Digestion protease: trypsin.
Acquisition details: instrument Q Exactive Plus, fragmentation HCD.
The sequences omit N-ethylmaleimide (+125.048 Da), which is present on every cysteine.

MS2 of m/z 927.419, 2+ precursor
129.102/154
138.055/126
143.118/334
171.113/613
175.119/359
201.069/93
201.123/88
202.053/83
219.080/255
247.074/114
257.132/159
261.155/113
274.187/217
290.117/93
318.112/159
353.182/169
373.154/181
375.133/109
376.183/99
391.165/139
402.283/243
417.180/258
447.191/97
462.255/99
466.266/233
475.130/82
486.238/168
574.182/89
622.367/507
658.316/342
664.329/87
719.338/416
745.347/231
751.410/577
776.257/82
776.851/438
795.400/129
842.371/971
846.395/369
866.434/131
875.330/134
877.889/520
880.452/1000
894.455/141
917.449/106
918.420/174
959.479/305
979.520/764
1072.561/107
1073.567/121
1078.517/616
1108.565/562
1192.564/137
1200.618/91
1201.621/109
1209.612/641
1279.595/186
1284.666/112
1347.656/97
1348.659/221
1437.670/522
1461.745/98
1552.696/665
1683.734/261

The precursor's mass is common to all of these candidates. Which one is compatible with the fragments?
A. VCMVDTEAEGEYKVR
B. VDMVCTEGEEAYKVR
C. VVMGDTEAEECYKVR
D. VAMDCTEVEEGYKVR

D, VAMDCTEVEEGYKVR. Matches (b and y ions) = 6 for A, 5 for B, 4 for C and 19 for D.

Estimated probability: 90%
Fragment assignments:
  880.452 y7
  842.371 y13++
  979.520 y8
  1552.696 y12
  1209.612 y10
  171.113 b2
  751.410 y6
  1108.565 y9
  1437.670 y11
  877.889 y14++
  622.367 y5
  776.851 y12++
  719.338 y11++
  175.119 y1
  143.118 a2
  1683.734 y13
  417.180 b4
  402.283 y3
  274.187 y2
  918.420 parent-H2O++
  318.112 internal AMD
  875.330 b7
  247.074 internal MD
  574.182 internal DCTE
  475.130 internal MDC
Probable second peptide in the scan: AM[+15.9949]ATIM[+15.9949]QIITSPNADNK, charge 2, m/z 925.95; its peaks: b2 219.080, y2 261.155, b3 290.117, y3 376.183, b4 391.165, y6 658.316, y7 745.347, y8 846.395, y9 959.479, y10 1072.561, y11 1200.618, y12 1347.656